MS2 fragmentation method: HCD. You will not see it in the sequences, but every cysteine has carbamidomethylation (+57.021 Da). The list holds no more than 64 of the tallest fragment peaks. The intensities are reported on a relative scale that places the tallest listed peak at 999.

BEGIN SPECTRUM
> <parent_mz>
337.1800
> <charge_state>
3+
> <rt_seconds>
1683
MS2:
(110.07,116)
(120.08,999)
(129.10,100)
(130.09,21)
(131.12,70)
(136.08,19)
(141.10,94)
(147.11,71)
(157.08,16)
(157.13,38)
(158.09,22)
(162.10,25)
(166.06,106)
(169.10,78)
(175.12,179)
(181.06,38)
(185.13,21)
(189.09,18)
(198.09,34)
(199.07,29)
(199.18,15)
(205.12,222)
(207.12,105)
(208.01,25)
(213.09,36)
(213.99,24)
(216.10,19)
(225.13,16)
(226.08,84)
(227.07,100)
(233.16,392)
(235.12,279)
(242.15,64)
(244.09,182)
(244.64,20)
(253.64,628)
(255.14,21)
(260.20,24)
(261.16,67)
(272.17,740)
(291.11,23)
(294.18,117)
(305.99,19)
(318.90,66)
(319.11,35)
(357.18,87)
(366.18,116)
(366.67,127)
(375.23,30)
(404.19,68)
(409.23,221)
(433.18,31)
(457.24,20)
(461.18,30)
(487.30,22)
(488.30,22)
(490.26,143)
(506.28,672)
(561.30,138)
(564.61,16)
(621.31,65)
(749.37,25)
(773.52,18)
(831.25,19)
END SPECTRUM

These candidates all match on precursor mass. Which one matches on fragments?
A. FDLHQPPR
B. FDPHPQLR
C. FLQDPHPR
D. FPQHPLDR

C, that is, FLQDPHPR.

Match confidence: fairly confident, 90%
Marked peaks: 120.08 = imm(F); 272.17 = y2; 506.28 = y4; 253.64 = y4++; 233.16 = a2; 235.12 = int(PH); 205.12 = y3++; 409.23 = y3; 244.09 = int(QD); 175.12 = y1; 366.67 = y6-NH3++; 110.07 = imm(H); 366.18 = y6-H2O++; 207.12 = int(PH-CO); 357.18 = int(LQD); 261.16 = b2; 621.31 = y5; 242.15 = int(LQ); 213.09 = int(DP); 749.37 = y6; 158.09 = y1-NH3; 255.14 = y2-NH3; 216.10 = int(QD-CO)